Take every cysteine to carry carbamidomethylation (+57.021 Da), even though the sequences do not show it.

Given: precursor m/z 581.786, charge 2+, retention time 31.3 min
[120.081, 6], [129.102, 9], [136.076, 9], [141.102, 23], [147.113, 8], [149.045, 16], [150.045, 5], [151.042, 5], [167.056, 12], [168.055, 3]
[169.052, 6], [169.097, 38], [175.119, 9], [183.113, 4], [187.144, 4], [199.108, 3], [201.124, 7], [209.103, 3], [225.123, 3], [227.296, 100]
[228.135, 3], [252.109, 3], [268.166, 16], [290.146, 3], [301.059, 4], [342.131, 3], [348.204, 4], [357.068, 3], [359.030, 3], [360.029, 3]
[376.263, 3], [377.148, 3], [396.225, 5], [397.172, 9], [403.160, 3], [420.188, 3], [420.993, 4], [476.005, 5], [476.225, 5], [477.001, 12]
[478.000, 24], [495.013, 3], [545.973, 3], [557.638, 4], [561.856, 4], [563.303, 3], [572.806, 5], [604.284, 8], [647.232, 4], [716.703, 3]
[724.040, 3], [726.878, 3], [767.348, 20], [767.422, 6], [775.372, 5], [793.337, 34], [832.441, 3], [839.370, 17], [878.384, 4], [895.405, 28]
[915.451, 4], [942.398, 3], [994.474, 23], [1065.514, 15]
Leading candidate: PAVQYQWDR (confidence 0.99)
Mods: none | Formula: C53H75N15O15 | Cleavages seen: 8 of 8 | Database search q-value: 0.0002 | Measured neutral mass: 1161.557 Da | Order not fixed by the main ion series: none
Peak annotations: immonium Y (136.08) | a2 (141.10) | b2 (169.10) | y1 (175.12) | b3 (268.17) | y2 (290.15) | b4 (396.23) | internal-QYQ (420.19) | y3 (476.23) | y4 (604.28) | y5 (767.35) | y6-NH3 (878.38) | y6 (895.41) | y7 (994.47) | y8 (1065.51)

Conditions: Source species: Homo sapiens. Protease for the digest: trypsin. Instrument used: Orbitrap Exploris 480. Fragmentation used: HCD.